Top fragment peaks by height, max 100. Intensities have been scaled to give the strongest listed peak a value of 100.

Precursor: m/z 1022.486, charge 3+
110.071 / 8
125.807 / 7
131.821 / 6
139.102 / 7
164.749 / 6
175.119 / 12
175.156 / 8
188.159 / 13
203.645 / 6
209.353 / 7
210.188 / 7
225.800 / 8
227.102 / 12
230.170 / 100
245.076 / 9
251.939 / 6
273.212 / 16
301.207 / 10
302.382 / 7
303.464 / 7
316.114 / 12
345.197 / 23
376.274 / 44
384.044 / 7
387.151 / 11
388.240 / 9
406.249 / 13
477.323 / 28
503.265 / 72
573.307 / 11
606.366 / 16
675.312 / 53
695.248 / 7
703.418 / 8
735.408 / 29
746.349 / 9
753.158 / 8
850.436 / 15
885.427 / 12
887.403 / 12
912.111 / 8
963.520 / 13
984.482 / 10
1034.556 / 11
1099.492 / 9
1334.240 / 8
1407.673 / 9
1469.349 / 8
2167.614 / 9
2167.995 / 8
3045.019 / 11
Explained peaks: 376.274: y1 +K[TMT6plex] | 477.323: y2 +T | 606.366: y3 +E | 735.408: y4 +E | 850.436: y5 +D | 963.520: y6 +L | 1034.556: y7 +A | 1407.673: y10 +DEE | 301.207: b1 +[TMT6plex]-A | 388.240: b2 +S | 503.265: b3 +N[Deamidated] | 675.312: b5 +GN[Deamidated] | 746.349: b6 +A | 887.403: b15^2 | 885.427: b7-17 | 273.212: a1 | 227.102: int(PE) | 245.076: int(DE) | 230.170: intact tag
Candidates:
* [TMT6plex]-ASN[Deamidated]GN[Deamidated]ARPETVTNDDEEALDEETK[TMT6plex] - confident
Monoisotopic mass: 3064.4362 Da; Measured neutral mass: 3064.436 Da; Order not fixed by the main ion series: G4-N5, R7-D14

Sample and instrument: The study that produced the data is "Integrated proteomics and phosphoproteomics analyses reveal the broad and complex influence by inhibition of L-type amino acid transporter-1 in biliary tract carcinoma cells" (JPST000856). Source species: Homo sapiens. Experimental condition: strain: KKU-213; material: biliary tract cancer cells; extract: whole proteome. Proteins were digested with trypsin. Spectrometer: Q Exactive.